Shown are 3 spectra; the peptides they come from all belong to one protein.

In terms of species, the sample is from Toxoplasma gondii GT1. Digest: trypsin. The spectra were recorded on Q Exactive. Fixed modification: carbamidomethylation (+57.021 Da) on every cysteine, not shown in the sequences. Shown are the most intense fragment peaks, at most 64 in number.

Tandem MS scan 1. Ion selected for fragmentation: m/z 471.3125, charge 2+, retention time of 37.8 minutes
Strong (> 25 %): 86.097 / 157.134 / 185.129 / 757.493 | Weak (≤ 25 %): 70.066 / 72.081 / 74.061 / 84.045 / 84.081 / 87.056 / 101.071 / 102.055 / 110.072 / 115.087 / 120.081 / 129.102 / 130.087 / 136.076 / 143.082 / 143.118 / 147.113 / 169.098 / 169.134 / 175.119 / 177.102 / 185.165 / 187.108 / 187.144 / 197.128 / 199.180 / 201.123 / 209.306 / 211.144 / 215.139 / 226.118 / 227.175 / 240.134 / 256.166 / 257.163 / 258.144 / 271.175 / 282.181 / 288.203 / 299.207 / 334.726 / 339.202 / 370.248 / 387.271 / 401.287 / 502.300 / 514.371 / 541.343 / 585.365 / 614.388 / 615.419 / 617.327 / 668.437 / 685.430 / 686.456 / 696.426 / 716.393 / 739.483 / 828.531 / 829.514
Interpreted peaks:
- 86.097: immonium L/I
- 757.493: y(7)
- 157.134: a(2)
- 185.129: b(2)
- 615.419: y(5)
- 686.456: y(6)
- 828.531: y(8)
- 175.119: y(1)
- 199.180: internal-LL-CO
- 256.166: b(3)
- 514.371: y(4)
- 401.287: y(3)
- 227.175: internal-LL
- 288.203: y(2)
- 115.087: internal-AA-CO
- 187.144: internal-TL-CO
- 143.082: internal-AA
- 74.061: immonium T
- 215.139: internal-TL
- 739.483: y(7)-H2O
- 271.175: y(2)-NH3
- 197.128: internal-TL-H2O
- 370.248: y(7)-H2O 2+
- 334.726: y(6)-H2O 2+
- 299.207: y(5)-H2O 2+
Possible sequences:
- LAAATLLLR	0.99

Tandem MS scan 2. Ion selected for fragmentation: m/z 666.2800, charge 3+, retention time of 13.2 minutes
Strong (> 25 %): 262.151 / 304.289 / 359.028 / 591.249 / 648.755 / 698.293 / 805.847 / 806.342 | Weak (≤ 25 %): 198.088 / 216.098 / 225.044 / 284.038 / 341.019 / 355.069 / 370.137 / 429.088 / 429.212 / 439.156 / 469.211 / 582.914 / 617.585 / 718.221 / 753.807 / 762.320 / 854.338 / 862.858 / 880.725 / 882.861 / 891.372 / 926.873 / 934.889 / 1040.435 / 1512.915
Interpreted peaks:
- 698.293: y(11) 2+
- 648.755: y(10) 2+
- 806.342: y(13) 2+ iso1
- 805.847: y(13) 2+
- 591.249: y(9) 2+
- 262.151: y(2)
- 934.889: y(16) 2+
- 891.372: y(15) 2+
- 762.320: y(12) 2+
- 216.098: b(3)
- 753.807: y(12)-NH3 2+
- 862.858: y(14) 2+
- 469.211: y(7) 2+
- 882.861: y(15)-NH3 2+
- 854.338: y(14)-NH3 2+
- 370.137: b(5)-NH3
- 198.088: b(3)-H2O
- 429.212: internal-NSQV
Possible sequences:
- GASGNSQVDEDCTREESR	0.99

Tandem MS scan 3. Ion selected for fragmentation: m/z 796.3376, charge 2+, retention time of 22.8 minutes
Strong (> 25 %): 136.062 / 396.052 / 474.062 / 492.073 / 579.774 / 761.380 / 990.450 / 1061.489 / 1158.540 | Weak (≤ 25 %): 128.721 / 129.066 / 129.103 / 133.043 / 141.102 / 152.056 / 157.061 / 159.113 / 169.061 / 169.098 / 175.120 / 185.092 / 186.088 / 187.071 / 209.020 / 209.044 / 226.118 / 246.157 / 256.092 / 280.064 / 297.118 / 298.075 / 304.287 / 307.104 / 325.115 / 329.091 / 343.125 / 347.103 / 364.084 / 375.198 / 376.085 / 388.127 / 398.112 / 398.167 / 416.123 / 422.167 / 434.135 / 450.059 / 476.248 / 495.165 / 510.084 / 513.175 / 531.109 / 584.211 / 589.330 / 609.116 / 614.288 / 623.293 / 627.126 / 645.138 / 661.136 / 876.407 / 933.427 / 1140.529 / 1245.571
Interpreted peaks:
- 1158.540: y(12)
- 990.450: y(10)
- 579.774: y(12) 2+
- 761.380: y(7)
- 1061.489: y(11)
- 933.427: y(9)
- 1245.571: y(13)
- 329.091: b(3)-H2O
- 589.330: y(5)
- 347.103: b(3)
- 246.157: y(2)
- 476.248: y(4)
- 133.043: immonium C(cam)
- 623.293: y(13) 2+
- 876.407: y(8)
- 175.120: y(1)
- 416.123: b(4)-H2O
- 398.167: internal-PAGGD
- 169.098: internal-PA
- 186.088: internal-AGG
- 141.102: internal-PA-CO
- 375.198: y(3)
- 129.066: internal-AG
- 434.135: b(4)
- 169.061: b(2)-H2O
- 185.092: internal-SP
- 584.211: b(6)-H2O
- 226.118: internal-PAG
- 513.175: b(5)-H2O
- 187.071: b(2)
- 1140.529: y(12)-H2O
- 614.288: y(13)-H2O 2+
Possible sequences:
- EGCSPAGGDGDITEAR	0.99

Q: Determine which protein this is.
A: Uncharacterized protein (TGGT1_203980, S7W3B9).